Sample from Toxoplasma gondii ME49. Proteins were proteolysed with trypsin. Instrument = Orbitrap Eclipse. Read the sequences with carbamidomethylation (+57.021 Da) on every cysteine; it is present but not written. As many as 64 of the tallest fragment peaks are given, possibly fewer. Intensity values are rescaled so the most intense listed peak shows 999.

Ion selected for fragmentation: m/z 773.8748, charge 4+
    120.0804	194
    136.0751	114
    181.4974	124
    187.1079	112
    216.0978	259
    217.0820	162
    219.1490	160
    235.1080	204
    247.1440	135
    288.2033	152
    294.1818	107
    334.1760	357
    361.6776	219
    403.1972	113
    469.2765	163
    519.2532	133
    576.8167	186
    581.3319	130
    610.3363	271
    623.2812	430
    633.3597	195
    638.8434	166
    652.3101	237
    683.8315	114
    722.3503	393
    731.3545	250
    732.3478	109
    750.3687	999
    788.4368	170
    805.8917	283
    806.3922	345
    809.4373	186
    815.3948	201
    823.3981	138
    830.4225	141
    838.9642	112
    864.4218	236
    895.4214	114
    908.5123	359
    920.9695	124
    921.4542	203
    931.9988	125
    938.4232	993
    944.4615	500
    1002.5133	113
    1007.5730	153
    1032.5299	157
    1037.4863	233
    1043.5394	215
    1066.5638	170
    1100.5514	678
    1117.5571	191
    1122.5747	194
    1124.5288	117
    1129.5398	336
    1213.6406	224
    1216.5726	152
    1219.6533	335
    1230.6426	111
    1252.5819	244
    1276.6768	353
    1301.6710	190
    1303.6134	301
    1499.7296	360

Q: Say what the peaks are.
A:
750.3687	y13^2
938.4232	b8
623.2812	b5
722.3503	b6
1499.7296	y13
806.3922	y14-H2O^2 iso1
1129.5398	y9
1303.6134	y11
805.8917	y14-H2O^2
216.0978	int SQ
1252.5819	b11
652.3101	y11^2
864.4218	y15^2
1037.4863	b9
361.6776	b6^2
120.0804	Imm-F
217.0820	int TD
1216.5726	y10
823.3981	b7
519.2532	b9^2
920.9695	y16^2
1124.5288	b10
895.4214	y7
403.1972	b7-H2O^2
187.1079	int VS
294.1818	y2

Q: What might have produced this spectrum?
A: {"HLDQEVTDVSQLVEPVSSPHQTEGWFK": "very likely, 90%"}
Looks chimeric with: SFVIGVNVCAPDLR, 2+, precursor 773.91. Ions: b2 235.1080, y2 288.2033, b3 334.1760, y6 731.3545, y7 830.4225, y8 944.4615, y9 1043.5394, y10 1100.5514, y11 1213.6406